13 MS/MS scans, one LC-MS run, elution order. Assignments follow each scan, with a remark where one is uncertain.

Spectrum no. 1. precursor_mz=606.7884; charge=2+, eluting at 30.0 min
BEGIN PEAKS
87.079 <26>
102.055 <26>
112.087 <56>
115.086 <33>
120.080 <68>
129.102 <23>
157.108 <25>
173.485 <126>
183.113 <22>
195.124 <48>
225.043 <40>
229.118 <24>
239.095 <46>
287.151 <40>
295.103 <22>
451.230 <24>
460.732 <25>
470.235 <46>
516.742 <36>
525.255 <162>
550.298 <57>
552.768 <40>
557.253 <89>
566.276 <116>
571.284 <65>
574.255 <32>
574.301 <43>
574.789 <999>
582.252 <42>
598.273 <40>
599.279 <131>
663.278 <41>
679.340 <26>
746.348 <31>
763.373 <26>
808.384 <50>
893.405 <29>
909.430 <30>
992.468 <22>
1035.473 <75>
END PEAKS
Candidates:
1. RM(ox)TEEFREV: probable
Monoisotopic mass: 1211.5605 Da
Cleavages seen: 4 of 8
From protein: Ras guanyl-releasing protein 3 (RASGRP3, Q8IV61)
Order taken from the database: R1-M2, F6-V9
What each peak is:
550.298 → y4
679.340 → y5
808.384 → y6
909.430 → y7
663.278 → b5
229.118 → y2-H2O
992.468 → y8-CH4SO
470.235 → b4-CH4SO
599.279 → b5-CH4SO
746.348 → b6-CH4SO
574.789 → precursor-CH4SO²⁺
598.273 → precursor-NH3²⁺
102.055 → imm E
112.087 → imm R-NH3
120.080 → imm F

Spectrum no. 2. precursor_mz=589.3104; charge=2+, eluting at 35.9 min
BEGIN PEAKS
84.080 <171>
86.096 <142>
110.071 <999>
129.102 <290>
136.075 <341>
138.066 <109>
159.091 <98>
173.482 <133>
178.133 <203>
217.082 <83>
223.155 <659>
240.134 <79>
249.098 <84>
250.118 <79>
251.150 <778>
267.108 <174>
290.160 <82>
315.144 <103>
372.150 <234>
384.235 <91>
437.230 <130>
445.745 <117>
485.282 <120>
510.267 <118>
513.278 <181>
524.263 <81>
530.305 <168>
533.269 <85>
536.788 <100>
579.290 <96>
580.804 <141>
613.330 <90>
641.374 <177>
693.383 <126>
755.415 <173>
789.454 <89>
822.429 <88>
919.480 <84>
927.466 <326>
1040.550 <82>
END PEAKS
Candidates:
1. HLWQKIHES: confident
Monoisotopic mass: 1176.6040 Da
Cleavages seen: 7 of 8
From protein: Pre-mRNA-processing-splicing factor 8 (PRPF8, Q6P2Q9)
Order taken from the database: H7-E8
What each peak is:
372.150 → y3
613.330 → y5
927.466 → y7
1040.550 → y8
251.150 → b2
437.230 → b3
693.383 → b5
536.788 → b8²⁺
217.082 → y2-H2O
223.155 → a2
249.098 → int HE-H2O
267.108 → int HE
315.144 → int WQ
84.080 → imm K-NH3
86.096 → imm L/I
110.071 → imm H
159.091 → imm W
Probable co-eluting peptide: RLNEKNYEL, 2+, precursor 589.81. Ions: b3 384.235, b4 513.278, b5 641.374, b6 755.415

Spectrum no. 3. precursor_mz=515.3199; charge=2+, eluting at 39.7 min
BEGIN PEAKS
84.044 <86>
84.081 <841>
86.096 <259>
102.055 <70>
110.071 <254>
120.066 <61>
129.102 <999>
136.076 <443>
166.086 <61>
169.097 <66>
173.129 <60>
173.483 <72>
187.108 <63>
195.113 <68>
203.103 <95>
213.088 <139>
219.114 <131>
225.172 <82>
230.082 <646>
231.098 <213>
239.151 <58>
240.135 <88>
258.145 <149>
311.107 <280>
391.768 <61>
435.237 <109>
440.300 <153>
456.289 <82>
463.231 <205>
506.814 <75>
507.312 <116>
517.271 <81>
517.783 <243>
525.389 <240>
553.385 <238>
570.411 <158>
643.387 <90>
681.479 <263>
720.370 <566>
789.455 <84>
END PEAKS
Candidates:
1. KIAELNTKL: possible
What each peak is:
506.814 → precursor-NH3²⁺
84.044 → imm E-H2O
84.081 → imm K-NH3
86.096 → imm L/I
102.055 → imm E

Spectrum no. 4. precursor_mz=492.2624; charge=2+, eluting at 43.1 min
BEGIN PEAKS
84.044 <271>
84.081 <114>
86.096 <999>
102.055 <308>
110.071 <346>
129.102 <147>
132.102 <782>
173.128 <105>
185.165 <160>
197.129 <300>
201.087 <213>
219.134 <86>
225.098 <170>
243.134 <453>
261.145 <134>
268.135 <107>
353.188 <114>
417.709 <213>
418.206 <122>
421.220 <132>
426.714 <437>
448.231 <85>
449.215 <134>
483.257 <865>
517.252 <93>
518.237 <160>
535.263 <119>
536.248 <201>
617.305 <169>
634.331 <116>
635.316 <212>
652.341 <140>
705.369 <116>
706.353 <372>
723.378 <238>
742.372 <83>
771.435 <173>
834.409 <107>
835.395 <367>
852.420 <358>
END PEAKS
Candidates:
1. QLSHSVAEL: confident
Monoisotopic mass: 982.5084 Da
Cleavages seen: 4 of 8
From protein: Genetic suppressor element 1 (GSE1, Q14687)
Order taken from the database: Q1-L2, S3-V6
What each peak is:
132.102 → y1
261.145 → y2
742.372 → y7
652.341 → b6
723.378 → b7
852.420 → b8
426.714 → b8²⁺
243.134 → y2-H2O
448.231 → b4-H2O
449.215 → b4-NH3
535.263 → b5-H2O
536.248 → b5-NH3
268.135 → b5-H2O²⁺
634.331 → b6-H2O
635.316 → b6-NH3
705.369 → b7-H2O
706.353 → b7-NH3
353.188 → b7-H2O²⁺
834.409 → b8-H2O
835.395 → b8-NH3
417.709 → b8-H2O²⁺
483.257 → precursor-H2O²⁺
201.087 → int AE
225.098 → int SH
84.044 → imm E-H2O
86.096 → imm L/I
102.055 → imm E
110.071 → imm H

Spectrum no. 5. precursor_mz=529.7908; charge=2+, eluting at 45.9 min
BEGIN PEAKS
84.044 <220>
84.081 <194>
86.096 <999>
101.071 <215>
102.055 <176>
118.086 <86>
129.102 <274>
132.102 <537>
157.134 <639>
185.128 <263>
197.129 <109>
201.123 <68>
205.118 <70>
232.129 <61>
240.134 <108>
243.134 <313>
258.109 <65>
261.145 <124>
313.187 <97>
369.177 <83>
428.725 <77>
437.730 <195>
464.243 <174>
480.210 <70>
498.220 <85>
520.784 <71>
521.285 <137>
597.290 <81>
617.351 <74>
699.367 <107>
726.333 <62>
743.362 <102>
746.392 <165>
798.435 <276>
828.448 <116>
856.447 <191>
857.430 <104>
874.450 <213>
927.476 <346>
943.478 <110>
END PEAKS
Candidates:
1. ALQEKEVEL: confident
Monoisotopic mass: 1057.5655 Da
Cleavages seen: 6 of 8
From protein: BTB/POZ domain-containing protein KCTD21 (KCTD21, Q4G0X4)
Order taken from the database: A1-L2, K5-E6
What each peak is:
132.102 → y1
261.145 → y2
617.351 → y5
746.392 → y6
874.450 → y7
437.730 → y7²⁺
185.128 → b2
313.187 → b3
699.367 → b6
798.435 → b7
927.476 → b8
464.243 → b8²⁺
243.134 → y2-H2O
856.447 → y7-H2O
857.430 → y7-NH3
428.725 → y7-H2O²⁺
157.134 → a2
520.784 → precursor-H2O²⁺
258.109 → int QE
84.044 → imm E-H2O
84.081 → imm K-NH3
86.096 → imm L/I
101.071 → imm Q
102.055 → imm E

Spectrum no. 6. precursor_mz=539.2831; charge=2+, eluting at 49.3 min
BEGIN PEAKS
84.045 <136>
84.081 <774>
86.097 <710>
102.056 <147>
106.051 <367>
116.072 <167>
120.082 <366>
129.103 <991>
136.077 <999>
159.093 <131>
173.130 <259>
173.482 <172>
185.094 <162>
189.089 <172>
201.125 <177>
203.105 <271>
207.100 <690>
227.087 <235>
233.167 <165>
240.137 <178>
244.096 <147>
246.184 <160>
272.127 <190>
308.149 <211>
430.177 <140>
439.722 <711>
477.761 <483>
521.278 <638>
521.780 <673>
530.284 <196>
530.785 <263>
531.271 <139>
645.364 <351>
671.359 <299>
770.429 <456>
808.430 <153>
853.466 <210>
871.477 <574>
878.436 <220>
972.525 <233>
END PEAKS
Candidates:
1. KLWNEVTTS: confident
Monoisotopic mass: 1076.5502 Da
Cleavages seen: 4 of 8
From protein: DEP domain-containing protein 1A (DEPDC1, Q5TB30)
Order taken from the database: K1-E5
What each peak is:
106.051 → y1
207.100 → y2
308.149 → y3
671.359 → b5
770.429 → b6
871.477 → b7
972.525 → b8
189.089 → y2-H2O
853.466 → b7-H2O
477.761 → b8-H2O²⁺
530.284 → precursor-H2O²⁺
430.177 → int WNE
84.045 → imm E-H2O
84.081 → imm K-NH3
86.097 → imm L/I
102.056 → imm E
159.093 → imm W

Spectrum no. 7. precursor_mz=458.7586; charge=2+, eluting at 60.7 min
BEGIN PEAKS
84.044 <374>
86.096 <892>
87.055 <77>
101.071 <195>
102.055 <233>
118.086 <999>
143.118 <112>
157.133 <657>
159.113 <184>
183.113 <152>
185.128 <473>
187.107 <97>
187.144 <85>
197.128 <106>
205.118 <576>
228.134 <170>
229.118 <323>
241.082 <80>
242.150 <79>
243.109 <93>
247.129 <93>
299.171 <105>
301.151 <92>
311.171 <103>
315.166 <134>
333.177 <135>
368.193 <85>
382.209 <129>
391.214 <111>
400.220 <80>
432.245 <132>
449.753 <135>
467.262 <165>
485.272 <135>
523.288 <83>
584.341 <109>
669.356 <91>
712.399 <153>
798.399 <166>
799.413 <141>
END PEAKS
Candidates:
1. ALNSVVQSV: confident
Monoisotopic mass: 915.5025 Da
Cleavages seen: 6 of 8
From protein: Zinc finger protein 618 (ZNF618, Q5T7W0)
Order taken from the database: A1-L2, S4-V5
What each peak is:
118.086 → y1
205.118 → y2
333.177 → y3
432.245 → y4
185.128 → b2
299.171 → b3
485.272 → b5
584.341 → b6
712.399 → b7
187.107 → y2-H2O
315.166 → y3-H2O
368.193 → b4-H2O
467.262 → b5-H2O
157.133 → a2
449.753 → precursor-H2O²⁺
228.134 → int LN
301.151 → int NSV
400.220 → int NSVV
84.044 → imm Q-NH3
86.096 → imm L/I
87.055 → imm N
101.071 → imm Q

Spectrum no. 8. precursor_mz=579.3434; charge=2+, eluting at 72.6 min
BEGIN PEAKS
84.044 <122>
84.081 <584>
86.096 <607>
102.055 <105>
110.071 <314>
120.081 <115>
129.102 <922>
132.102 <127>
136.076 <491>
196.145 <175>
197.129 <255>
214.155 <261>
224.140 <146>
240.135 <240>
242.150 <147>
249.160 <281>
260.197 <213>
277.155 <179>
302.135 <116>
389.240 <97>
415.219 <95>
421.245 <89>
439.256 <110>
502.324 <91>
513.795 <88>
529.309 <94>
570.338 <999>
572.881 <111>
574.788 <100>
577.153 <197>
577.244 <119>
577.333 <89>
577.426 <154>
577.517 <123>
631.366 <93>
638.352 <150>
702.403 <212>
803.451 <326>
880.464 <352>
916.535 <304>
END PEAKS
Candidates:
1. QLLTAEIEKI: confident
Monoisotopic mass: 1156.6703 Da
Cleavages seen: 8 of 9
From protein: KH domain-containing, RNA-binding, signal transduction-associated protein 1 (KHDRBS1, Q07666)
Order taken from the database: Q1-L2
What each peak is:
132.102 → y1
260.197 → y2
389.240 → y3
502.324 → y4
631.366 → y5
702.403 → y6
803.451 → y7
916.535 → y8
242.150 → b2
513.795 → b9²⁺
224.140 → b2-H2O
439.256 → b4-NH3
638.352 → b6-H2O
214.155 → a2
570.338 → precursor-H2O²⁺
302.135 → int TAE
415.219 → int LTAE
84.044 → imm E-H2O
84.081 → imm K-NH3
86.096 → imm L/I
102.055 → imm E

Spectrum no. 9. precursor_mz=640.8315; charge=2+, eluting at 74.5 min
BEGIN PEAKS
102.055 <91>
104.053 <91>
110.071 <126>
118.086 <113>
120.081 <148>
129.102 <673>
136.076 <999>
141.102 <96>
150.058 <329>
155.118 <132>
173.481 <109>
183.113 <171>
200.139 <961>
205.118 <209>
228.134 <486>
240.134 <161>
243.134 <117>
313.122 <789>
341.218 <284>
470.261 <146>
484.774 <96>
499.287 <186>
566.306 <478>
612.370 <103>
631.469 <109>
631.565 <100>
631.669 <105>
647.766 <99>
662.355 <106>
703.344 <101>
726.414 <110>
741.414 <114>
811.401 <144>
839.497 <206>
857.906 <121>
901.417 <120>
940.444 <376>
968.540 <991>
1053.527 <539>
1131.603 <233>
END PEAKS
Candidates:
1. NLLEKQLEYM: confident
Monoisotopic mass: 1279.6482 Da
Cleavages seen: 7 of 9
From protein: Centrosomal protein of 57 kDa (CEP57, Q86XR8)
Order taken from the database: N1-L2, K5-Q6
What each peak is:
150.058 → y1
313.122 → y2
811.401 → y6
940.444 → y7
1053.527 → y8
228.134 → b2
341.218 → b3
470.261 → b4
726.414 → b6
839.497 → b7
968.540 → b8
484.774 → b8²⁺
1131.603 → b9
566.306 → b9²⁺
200.139 → a2
243.134 → int LE
499.287 → int LEKQ
102.055 → imm E
104.053 → imm M
136.076 → imm Y

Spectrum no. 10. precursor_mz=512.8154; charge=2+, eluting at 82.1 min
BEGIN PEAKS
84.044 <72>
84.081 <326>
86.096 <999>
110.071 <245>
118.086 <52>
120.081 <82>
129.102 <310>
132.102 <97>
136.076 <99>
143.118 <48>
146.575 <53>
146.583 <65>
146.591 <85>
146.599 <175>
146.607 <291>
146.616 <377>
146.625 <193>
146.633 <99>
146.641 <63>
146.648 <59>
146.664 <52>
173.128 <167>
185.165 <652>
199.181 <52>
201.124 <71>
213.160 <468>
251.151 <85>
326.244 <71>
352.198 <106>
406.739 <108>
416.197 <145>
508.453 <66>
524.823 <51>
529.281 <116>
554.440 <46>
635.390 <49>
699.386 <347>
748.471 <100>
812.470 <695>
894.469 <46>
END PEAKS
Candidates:
1. VILGIIHM(ox)L: confident
Monoisotopic mass: 1023.6151 Da
Cleavages seen: 5 of 8
From protein: V-type proton ATPase 116 kDa subunit a 1 (ATP6V0A1, Q93050)
Order taken from the database: V1-I2, G4-I5, H7-M8
What each peak is:
132.102 → y1
416.197 → y3
529.281 → y4
699.386 → y6
812.470 → y7
406.739 → y7²⁺
213.160 → b2
326.244 → b3
352.198 → y3-CH4SO
635.390 → y6-CH4SO
748.471 → y7-CH4SO
185.165 → a2
251.151 → int IH
86.096 → imm L/I
110.071 → imm H

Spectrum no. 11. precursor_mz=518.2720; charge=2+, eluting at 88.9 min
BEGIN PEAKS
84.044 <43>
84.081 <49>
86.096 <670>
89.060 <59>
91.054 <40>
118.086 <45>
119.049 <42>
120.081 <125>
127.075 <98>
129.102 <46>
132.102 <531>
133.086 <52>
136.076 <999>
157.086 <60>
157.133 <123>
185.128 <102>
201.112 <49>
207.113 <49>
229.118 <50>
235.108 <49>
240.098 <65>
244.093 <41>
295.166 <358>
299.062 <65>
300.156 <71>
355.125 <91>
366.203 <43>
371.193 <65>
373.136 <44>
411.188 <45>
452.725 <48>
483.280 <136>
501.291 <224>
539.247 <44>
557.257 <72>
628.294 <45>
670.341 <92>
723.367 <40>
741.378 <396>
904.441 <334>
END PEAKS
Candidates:
1. ALEQDLAYL: confident
Monoisotopic mass: 1034.5284 Da
Cleavages seen: 5 of 8
From protein: Vitamin K-dependent gamma-carboxylase (GGCX, P38435)
Order taken from the database: A1-L2, E3-D5
What each peak is:
132.102 → y1
295.166 → y2
366.203 → y3
185.128 → b2
557.257 → b5
670.341 → b6
741.378 → b7
904.441 → b8
539.247 → b5-H2O
723.367 → b7-H2O
157.133 → a2
207.113 → int AY-CO
229.118 → int DL
235.108 → int AY
244.093 → int QD
300.156 → int DLA
355.125 → int EQD-H2O
371.193 → int LEQ
373.136 → int EQD
84.044 → imm E-H2O
86.096 → imm L/I
136.076 → imm Y

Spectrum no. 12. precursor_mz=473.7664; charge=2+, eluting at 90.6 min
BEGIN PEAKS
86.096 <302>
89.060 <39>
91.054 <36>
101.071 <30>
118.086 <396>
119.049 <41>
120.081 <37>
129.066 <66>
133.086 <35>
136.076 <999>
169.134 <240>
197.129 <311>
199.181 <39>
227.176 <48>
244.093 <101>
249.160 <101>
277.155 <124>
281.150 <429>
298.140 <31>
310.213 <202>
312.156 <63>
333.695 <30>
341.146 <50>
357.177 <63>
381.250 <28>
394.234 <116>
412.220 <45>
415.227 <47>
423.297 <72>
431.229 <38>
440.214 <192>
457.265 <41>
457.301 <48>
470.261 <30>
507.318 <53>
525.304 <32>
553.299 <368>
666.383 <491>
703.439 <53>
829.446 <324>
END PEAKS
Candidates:
1. AGDPVILYV: confident
Monoisotopic mass: 945.5171 Da
Cleavages seen: 7 of 8
From protein: Transmembrane 9 superfamily member 1 (TM9SF1, O15321)
Order taken from the database: A1-G2
What each peak is:
118.086 → y1
281.150 → y2
394.234 → y3
507.318 → y4
703.439 → y6
129.066 → b2
244.093 → b3
341.146 → b4
440.214 → b5
553.299 → b6
666.383 → b7
829.446 → b8
101.071 → a2
412.220 → a5
525.304 → a6
169.134 → int PV-CO
197.129 → int PV
199.181 → int IL-CO
227.176 → int IL
249.160 → int LY-CO
277.155 → int LY
310.213 → int PVI
312.156 → int DPV
423.297 → int PVIL
86.096 → imm L/I
136.076 → imm Y

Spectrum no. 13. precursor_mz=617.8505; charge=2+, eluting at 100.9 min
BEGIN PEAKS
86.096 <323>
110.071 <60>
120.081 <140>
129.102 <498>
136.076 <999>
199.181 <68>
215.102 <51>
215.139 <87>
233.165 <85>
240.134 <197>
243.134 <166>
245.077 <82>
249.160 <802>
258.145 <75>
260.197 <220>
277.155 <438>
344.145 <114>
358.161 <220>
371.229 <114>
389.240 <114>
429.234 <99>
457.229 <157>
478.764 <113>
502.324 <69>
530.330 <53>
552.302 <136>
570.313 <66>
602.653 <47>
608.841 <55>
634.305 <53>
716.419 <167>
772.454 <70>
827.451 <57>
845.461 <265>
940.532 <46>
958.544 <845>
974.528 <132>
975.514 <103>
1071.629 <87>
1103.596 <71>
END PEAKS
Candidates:
1. YLLEDVIEKI: confident
Monoisotopic mass: 1233.6857 Da
Cleavages seen: 9 of 9
From protein: ATP-dependent DNA/RNA helicase DHX36 (DHX36, Q9H2U1)
Order taken from the database: none
What each peak is:
260.197 → y2
389.240 → y3
502.324 → y4
716.419 → y6
845.461 → y7
958.544 → y8
1071.629 → y9
277.155 → b2
634.305 → b5
1103.596 → b9
552.302 → b9²⁺
371.229 → y3-H2O
827.451 → y7-H2O
940.532 → y8-H2O
249.160 → a2
608.841 → precursor-H2O²⁺
215.102 → int DV
215.139 → int LE-CO
240.134 → int EK-H2O
243.134 → int LE
245.077 → int ED
258.145 → int EK
344.145 → int EDV
358.161 → int LED
457.229 → int LEDV
86.096 → imm L/I
136.076 → imm Y

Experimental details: Sample from Homo sapiens. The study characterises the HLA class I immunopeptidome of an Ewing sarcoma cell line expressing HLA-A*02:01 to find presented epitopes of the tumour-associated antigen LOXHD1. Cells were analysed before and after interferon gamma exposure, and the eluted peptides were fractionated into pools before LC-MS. Experimental condition: run type: fraction series; strain: SK-N-MC expressing HLA-A*02:01; material: cells; health: Ewing sarcoma; treatment: interferon gamma; dose: 100 IU/mL; time: 24 h; extract: HLA class I peptides (bb7.2 immunoprecipitation); fraction: 6. Data were acquired on peptides that had not been treated with a protease. Peptides were fragmented with HCD and the spectra were recorded on Orbitrap Fusion.